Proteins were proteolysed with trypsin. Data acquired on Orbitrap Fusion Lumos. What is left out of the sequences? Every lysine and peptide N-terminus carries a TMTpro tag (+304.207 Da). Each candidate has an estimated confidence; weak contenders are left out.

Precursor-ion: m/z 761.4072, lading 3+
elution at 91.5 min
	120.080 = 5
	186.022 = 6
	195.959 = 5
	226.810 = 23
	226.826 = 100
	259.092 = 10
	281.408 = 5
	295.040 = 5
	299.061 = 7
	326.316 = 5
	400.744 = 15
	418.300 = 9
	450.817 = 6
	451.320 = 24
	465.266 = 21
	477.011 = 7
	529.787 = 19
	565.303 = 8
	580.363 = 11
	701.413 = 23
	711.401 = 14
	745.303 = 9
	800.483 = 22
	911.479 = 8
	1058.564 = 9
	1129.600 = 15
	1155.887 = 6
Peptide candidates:
1) LPDAVEEAIEAEMEK	secure
Mods: only the fixed ones | Precursor mass error: -0.5 ppm | Cleavages seen: 9 of 14 | Order taken from the database: P2-A4, I9-E10, A11-E12
Peak labels:
	120.080 = 5 (?)
	186.022 = 6 (?)
	195.959 = 5 (?)
	226.810 = 23 (?)
	226.826 = 100 (?)
	259.092 = 10 (?)
	281.408 = 5 (?)
	295.040 = 5 (?)
	299.061 = 7 (?)
	326.316 = 5 (?)
	400.744 = 15 (?)
	418.300 = 9 (b1)
	450.817 = 6 (?)
	451.320 = 24 (y1)
	465.266 = 21 (?)
	477.011 = 7 (?)
	529.787 = 19 (?)
	565.303 = 8 (?)
	580.363 = 11 (y2)
	701.413 = 23 (b4)
	711.401 = 14 (y3)
	745.303 = 9 (?)
	800.483 = 22 (b5)
	911.479 = 8 (y5)
	1058.564 = 9 (b7)
	1129.600 = 15 (b8)
	1155.887 = 6 (?)